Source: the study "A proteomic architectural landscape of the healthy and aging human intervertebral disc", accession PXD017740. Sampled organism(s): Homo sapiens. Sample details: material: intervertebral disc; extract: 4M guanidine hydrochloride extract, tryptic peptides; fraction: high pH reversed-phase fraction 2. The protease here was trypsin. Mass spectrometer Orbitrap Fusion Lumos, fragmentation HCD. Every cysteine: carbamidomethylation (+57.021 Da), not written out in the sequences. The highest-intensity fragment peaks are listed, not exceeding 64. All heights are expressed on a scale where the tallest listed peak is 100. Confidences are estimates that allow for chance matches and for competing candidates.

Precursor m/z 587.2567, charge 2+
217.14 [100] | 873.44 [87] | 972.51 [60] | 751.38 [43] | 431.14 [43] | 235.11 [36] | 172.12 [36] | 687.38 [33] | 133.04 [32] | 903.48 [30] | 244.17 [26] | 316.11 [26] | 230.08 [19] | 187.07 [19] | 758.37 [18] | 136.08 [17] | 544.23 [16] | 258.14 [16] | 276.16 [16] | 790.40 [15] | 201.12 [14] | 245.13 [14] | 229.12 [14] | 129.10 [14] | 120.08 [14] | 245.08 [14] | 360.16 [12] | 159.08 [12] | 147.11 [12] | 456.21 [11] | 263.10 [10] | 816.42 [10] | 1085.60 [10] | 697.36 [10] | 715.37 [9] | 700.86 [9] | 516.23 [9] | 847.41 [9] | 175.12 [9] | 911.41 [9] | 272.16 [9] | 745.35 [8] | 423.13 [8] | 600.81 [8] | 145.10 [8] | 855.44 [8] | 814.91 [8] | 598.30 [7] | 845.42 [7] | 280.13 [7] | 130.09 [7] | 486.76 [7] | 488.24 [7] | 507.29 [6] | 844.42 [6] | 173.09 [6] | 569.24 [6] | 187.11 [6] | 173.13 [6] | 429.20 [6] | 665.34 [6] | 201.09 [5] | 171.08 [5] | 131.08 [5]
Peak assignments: 147.11 (y(1) +K), 507.29 (y(5)), 751.38 (y(7) +PM[Oxidation]), 911.41 (y(8) +C), 456.21 (y(8)++), 263.10 (b(2) +DF), 423.13 (b(3) +C), 129.10 (y(1)-H2O), 130.09 (y(1)-NH3), 687.38 (y(7)-CH4SO), 847.41 (y(8)-CH4SO), 235.11 (a(2)), 120.08 (F immonium), 133.04 (C(cam) immonium)
ID: DFCPM[Oxidation]GFGVK (tentative, 50%) / DFCP[Oxidation]MGFGVK (speculative, 10%) / none of these (tentative, 40%)
Precursor neutral mass: 1172.499 Da